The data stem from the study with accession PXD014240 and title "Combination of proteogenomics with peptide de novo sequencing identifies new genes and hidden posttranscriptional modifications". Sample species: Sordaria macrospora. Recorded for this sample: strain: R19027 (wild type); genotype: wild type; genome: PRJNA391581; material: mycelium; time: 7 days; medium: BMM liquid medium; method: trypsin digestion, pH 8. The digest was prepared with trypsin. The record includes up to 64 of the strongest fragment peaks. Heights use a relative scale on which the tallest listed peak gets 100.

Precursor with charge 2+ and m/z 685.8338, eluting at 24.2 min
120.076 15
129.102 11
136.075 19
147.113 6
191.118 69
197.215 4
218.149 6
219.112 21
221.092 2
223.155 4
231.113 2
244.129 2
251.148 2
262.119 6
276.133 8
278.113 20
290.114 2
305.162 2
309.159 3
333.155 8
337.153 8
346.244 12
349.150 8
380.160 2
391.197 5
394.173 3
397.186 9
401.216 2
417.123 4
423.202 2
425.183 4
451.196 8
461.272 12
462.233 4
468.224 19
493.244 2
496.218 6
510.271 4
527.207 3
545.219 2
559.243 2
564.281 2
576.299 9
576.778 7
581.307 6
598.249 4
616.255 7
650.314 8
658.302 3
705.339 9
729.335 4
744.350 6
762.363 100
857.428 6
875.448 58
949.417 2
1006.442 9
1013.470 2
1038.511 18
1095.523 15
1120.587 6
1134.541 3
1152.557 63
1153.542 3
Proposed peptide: AFGGYLGEDDKAK [99%]
Modified residues: none
Formula: C61H91N15O21
Monoisotopic mass: 1369.6514 Da
Error: +1.2 ppm
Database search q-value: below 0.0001
From protein: S-formylglutathione hydrolase (SMACR_02251, A0A8S8ZJR2)
Location: 295-307
Organism: Sordaria macrospora
Stretches of unproven order: none
Labelled peaks:
120.076 15 unassigned
129.102 11 y1-H2O
136.075 19 Imm-Y
147.113 6 y1
191.118 69 a2
197.215 4 unassigned
218.149 6 y2
219.112 21 b2
221.092 2 int. GY
223.155 4 unassigned
231.113 2 unassigned
244.129 2 int. DK
251.148 2 unassigned
262.119 6 int. FGG
276.133 8 b3
278.113 20 int. GGY
290.114 2 unassigned
305.162 2 a4
309.159 3 unassigned
333.155 8 b4
337.153 8 unassigned
346.244 12 y3
349.150 8 unassigned
380.160 2 unassigned
391.197 5 int. GGYL
394.173 3 unassigned
397.186 9 unassigned
401.216 2 unassigned
417.123 4 int. GEDD
423.202 2 unassigned
425.183 4 int. FGGY
451.196 8 unassigned
461.272 12 y4
462.233 4 unassigned
468.224 19 a5
493.244 2 unassigned
496.218 6 b5
510.271 4 unassigned
527.207 3 unassigned
545.219 2 unassigned
559.243 2 unassigned
564.281 2 unassigned
576.299 9 y5
576.778 7 y11++
581.307 6 unassigned
598.249 4 unassigned
616.255 7 unassigned
650.314 8 y12++
658.302 3 unassigned
705.339 9 y6
729.335 4 unassigned
744.350 6 y7-H2O
762.363 100 y7
857.428 6 y8-H2O
875.448 58 y8
949.417 2 unassigned
1006.442 9 unassigned
1013.470 2 unassigned
1038.511 18 y9
1095.523 15 y10
1120.587 6 unassigned
1134.541 3 y11-H2O
1152.557 63 y11
1153.542 3 unassigned